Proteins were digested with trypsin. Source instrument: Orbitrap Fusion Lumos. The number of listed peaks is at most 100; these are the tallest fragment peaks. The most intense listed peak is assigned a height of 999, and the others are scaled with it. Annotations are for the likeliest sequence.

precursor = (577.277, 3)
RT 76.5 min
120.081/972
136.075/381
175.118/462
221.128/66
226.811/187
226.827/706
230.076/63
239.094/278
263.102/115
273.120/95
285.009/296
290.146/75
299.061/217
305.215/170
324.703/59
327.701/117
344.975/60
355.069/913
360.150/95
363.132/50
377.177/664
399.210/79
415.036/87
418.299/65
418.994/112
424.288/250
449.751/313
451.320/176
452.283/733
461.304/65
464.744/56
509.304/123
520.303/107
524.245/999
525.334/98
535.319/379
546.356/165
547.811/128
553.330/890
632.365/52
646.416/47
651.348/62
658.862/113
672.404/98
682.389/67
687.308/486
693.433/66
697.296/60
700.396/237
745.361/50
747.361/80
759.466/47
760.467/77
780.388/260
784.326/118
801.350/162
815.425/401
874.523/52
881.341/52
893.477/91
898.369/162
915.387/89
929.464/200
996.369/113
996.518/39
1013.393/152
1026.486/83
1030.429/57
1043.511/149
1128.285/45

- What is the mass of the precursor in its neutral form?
  Computed: 1728.809 Da. Method: (m/z − 1.00728) × 3.

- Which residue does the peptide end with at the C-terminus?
  R, that is, arginine.

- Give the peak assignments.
    175.118 y1 +R
  290.146 y2 +D
  377.177 y3 +S
  524.245 y4 +F
  687.308 y5 +Y
  801.350 y6 +N
  915.387 y7 +N
  1030.429 y8 +D
  452.283 b1 +[+304.2071]-F
  553.330 b2 +T
  700.396 b3 +F
  815.425 b4 +D
  929.464 b5 +N
  1043.511 b6 +N
  273.120 y2-NH3
  360.150 y3-NH3
  784.326 y6-NH3
  898.369 y7-NH3
  1013.393 y8-NH3
  535.319 b2-H2O
  682.389 b3-H2O
  1026.486 b6-NH3
  424.288 a1
  525.334 a2
  672.404 a3
  230.076 int(DN)
  263.102 int(FD)
  120.081 immonium F
  136.075 immonium Y
  305.215 intact tag

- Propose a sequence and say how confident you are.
  [+304.2071]-FTFDNNYFSDR (99%)

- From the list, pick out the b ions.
  b1, b2, b3, b4, b5 and b6.